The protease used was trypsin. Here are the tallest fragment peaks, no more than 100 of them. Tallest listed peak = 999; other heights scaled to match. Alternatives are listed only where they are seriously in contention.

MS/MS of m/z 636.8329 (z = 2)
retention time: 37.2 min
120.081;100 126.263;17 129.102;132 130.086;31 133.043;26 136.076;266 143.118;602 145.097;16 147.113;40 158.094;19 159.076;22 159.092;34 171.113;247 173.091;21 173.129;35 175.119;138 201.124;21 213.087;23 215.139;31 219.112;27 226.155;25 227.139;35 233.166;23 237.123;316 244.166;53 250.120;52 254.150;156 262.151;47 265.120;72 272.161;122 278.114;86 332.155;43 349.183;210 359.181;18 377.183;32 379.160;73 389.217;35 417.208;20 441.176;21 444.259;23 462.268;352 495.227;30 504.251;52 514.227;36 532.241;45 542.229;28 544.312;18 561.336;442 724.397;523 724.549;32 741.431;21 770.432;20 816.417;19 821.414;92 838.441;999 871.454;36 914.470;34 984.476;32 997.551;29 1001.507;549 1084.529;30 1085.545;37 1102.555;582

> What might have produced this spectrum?
GITYNYVISSR (confident, 99%)

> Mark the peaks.
838.441 → y7+
143.118 → a2+
1102.555 → y9+
1001.507 → y8+
724.397 → y6+
561.336 → y5+
462.268 → y4+
237.123 → internal-TY-CO
136.076 → imm. Y
171.113 → b2+
349.183 → y3+
254.150 → b3-H2O+
175.119 → y1+
272.161 → b3+
821.414 → y7-NH3+
278.114 → internal-YN
379.160 → internal-TYN
265.120 → internal-TY
244.166 → a3+
250.120 → internal-YN-CO
262.151 → y2+
532.241 → b5-NH3+
332.155 → y3-NH3+
173.129 → internal-IS-CO
377.183 → internal-NYV
984.476 → y8-NH3+
215.139 → internal-IT
542.229 → internal-TYNY
444.259 → y4-H2O+
441.176 → internal-YNY
201.124 → internal-IS
158.094 → y1-NH3+
544.312 → y5-NH3+